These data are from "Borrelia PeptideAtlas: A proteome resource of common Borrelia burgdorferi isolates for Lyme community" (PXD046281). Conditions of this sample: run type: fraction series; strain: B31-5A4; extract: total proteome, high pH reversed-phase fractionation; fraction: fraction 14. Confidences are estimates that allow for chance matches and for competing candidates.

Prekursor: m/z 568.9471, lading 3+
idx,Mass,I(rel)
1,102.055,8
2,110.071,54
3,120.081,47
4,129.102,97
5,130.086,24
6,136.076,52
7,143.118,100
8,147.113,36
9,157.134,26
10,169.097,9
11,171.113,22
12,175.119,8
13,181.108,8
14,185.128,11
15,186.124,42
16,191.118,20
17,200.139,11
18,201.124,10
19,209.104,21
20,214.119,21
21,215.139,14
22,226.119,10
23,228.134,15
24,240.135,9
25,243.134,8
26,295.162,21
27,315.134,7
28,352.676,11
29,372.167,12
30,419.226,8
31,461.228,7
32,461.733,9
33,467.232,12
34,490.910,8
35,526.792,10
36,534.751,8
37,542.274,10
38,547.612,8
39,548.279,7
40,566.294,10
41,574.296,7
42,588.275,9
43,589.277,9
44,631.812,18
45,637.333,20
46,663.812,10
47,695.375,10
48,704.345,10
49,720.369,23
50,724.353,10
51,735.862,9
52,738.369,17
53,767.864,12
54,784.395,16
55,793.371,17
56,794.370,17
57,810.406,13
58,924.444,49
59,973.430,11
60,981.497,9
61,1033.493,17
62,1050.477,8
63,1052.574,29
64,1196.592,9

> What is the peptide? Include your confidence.
GIAHYLEHM(ox)AFNGTK 0.99

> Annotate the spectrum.
  143.118 a2
  129.102 y1-H2O
  110.071 imm H
  136.076 imm Y
  120.081 imm F
  147.113 y1
  130.086 y1-NH3
  720.369 y7-CH4SO
  171.113 b2
  637.333 y6
  631.812 y11-CH4SO++
  784.395 b7
  767.864 y13++
  372.167 internal AHY
  663.812 y11++
  566.294 y5
  542.274 b5
  735.862 y13-CH4SO++
  547.612 parent-CH4SO+++
  534.751 b9++
  419.226 y4
  1050.477 y9
  102.055 imm E
  548.279 y5-H2O
  461.228 b8++

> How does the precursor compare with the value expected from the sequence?
The expected m/z is 568.9436, making the error +6.1 ppm.

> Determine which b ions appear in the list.
b2, b5, b7, b8 and b9.